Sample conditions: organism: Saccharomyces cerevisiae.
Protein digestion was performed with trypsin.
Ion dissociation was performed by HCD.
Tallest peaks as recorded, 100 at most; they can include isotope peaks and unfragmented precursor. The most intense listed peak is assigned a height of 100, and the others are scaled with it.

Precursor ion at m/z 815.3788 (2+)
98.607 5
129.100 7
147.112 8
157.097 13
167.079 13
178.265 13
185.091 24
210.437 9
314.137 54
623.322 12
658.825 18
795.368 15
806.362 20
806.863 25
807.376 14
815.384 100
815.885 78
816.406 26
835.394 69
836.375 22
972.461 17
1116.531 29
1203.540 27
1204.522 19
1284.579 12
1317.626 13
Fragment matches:
y1 +K: 147.112
y5: 623.322
y7 +PD: 835.394
y8 +H: 972.461
y10 +GS: 1116.531
y11 +S: 1203.540
y12++ +L: 658.825
b2 +(ac)-AA: 185.091
b3 +E: 314.137
b8: 795.368
b12: 1284.579
b2-H2O: 167.079
a2: 157.097
p-H2O++: 806.362
p-NH3++: 806.863
p++: 815.384
p++ 13C: 815.885
Leading candidate: (ac)-AAELSGSHPDYNQAK (0.80); alternatively another sequence or form (0.20)
Precursor neutral mass: 1628.743 Da